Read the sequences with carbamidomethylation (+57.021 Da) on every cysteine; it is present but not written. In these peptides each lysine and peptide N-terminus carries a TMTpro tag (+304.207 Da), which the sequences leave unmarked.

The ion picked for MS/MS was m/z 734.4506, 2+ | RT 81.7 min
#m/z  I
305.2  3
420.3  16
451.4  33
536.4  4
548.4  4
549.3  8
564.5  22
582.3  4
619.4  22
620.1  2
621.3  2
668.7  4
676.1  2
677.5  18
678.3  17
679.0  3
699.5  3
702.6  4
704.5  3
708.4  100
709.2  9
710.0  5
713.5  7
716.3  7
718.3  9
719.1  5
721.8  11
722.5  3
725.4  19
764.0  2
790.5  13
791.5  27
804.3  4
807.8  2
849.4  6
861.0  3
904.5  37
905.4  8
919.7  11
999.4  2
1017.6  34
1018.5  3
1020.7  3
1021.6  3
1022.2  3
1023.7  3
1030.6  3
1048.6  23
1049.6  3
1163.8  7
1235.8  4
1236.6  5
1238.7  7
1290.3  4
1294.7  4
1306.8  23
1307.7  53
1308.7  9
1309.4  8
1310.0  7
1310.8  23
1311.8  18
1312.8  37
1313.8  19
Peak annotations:
- b1, 420.3
- y1, 451.4
- b2, 549.3
- y2, 564.5
- y3, 677.5
- b3, 678.3
- prec-H2O++, 725.4
- y4, 790.5
- b4, 791.5
- b5, 904.5
- b5 isotope, 905.4
- y5, 919.7
- b6, 1017.6
- b6 isotope, 1018.5
- y6, 1048.6
- y6 isotope, 1049.6
Potential peptides:
1) DEEILLK, probability 0.99
Mods: only the fixed ones
Elemental formula: C54[13C]14H116N10[15N]4O20
Precursor error: +1.7 ppm
Intensity explained: 38%
Bond coverage: 6 of 6
Protein's organism: Mus musculus
Measured neutral mass: 1466.887 Da
Order not fixed by the main ion series: none

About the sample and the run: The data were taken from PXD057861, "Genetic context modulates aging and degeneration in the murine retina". The sample is from Mus musculus. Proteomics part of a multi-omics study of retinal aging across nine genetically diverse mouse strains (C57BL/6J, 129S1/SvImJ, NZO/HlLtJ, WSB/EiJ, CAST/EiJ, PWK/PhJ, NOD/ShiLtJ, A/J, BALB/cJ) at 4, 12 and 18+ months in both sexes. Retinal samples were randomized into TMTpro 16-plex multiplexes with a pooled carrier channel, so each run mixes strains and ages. Experimental condition: material: retina; mixed conditions: nine mouse strains at 4, 12 and 18 months, both sexes, plus pooled carrier channel. Proteins were digested with trypsin. Mass spectrometer Orbitrap Eclipse, fragmentation CID. Fragment m/z values are accurate only to about 0.5.